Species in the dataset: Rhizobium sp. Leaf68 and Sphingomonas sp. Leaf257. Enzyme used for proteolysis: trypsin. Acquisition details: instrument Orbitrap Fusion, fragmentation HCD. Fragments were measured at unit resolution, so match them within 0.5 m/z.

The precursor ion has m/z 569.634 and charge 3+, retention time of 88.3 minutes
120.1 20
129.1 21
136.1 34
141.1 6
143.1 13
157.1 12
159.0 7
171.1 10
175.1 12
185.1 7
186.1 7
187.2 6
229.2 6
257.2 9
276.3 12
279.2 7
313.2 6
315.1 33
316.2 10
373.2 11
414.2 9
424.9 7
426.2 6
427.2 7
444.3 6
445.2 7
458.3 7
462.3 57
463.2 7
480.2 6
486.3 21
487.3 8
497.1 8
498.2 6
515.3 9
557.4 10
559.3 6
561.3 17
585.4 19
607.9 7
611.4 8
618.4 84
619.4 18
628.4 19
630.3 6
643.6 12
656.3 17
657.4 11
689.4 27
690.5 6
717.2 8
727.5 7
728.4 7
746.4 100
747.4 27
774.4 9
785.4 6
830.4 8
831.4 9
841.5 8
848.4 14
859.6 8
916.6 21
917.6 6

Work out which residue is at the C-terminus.
That is arginine (R).

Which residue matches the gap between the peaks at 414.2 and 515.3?
Peak-to-peak difference 101.1; matches threonine (T), residue mass 101.0.

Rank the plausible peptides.
IANDTLYGLGAGVWTR, near certain, 99%

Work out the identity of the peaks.
y7 = 746.4; y5 = 618.4; y3 = 462.3; imm Y = 136.1; y6 = 689.4; y7 iso1 = 747.4; y9 = 916.6; b6 = 628.4; y5 iso1 = 619.4; y4 = 561.3; b8 = 848.4; y1 = 175.1; a2 or y1-H2O = 157.1; y2 = 276.3; b5 = 515.3; b4 = 414.2; b7-NH3 = 774.4; b8-NH3 = 831.4; y8 = 859.6; b8-H2O = 830.4; y8-H2O = 841.5; b6-NH3 = 611.4; imm W = 159.0; b2 = 185.1; b8 2+ = 424.9; y3 iso1 = 463.2; y9 iso1 = 917.6; y3-H2O = 444.3; y6 iso1 = 690.5

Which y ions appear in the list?
y1, y2, y3, y4, y5, y6, y7, y8 and y9.

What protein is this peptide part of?
Aldehyde dehydrogenase family protein (HKX05_18355, A0A7Y7QTH1, Sphingomonas sanguinis), residues 419 to 434 (not unique: other genes encoding it, 3).

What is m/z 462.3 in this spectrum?
The peak at m/z 462.3 is y3: the last 3 residues (WTR), charge 1+.

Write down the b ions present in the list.
b2, b4, b5, b6 and b8.